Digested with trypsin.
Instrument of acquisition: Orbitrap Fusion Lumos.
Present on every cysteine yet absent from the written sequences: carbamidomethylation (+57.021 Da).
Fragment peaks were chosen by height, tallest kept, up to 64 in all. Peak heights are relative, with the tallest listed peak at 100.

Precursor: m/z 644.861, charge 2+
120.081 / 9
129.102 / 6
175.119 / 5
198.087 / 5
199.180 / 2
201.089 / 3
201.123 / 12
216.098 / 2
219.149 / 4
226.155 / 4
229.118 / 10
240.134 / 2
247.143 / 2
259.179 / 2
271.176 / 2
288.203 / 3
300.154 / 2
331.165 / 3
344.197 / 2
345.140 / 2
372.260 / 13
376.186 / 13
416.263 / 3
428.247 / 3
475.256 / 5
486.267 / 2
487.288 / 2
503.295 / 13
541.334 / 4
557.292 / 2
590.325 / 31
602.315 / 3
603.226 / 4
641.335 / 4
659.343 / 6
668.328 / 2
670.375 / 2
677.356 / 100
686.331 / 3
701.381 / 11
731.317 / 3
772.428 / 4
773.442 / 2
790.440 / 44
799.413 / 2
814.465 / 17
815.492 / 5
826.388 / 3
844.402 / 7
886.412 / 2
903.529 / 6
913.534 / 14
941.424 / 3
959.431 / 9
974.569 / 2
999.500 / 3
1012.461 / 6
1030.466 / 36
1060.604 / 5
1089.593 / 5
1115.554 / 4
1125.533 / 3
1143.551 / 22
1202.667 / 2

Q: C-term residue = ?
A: Lysine (K)

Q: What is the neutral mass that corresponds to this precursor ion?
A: 1287.707 Da, which is the difference m/z − 1.00728 multiplied by 2.

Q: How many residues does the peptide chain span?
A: Residues: 11.

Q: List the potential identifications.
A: DLFVIVDDPKK, probability 0.99

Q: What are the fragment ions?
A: 814.465 is y7 | 913.534 is y8 | 372.260 is y3 | 376.186 is b3 | 201.123 is a2 | 701.381 is y6 | 229.118 is b2 | 120.081 is immonium F | 129.102 is y1-18 | 1060.604 is y9 | 475.256 is b4 | 602.315 is y5 | 487.288 is y4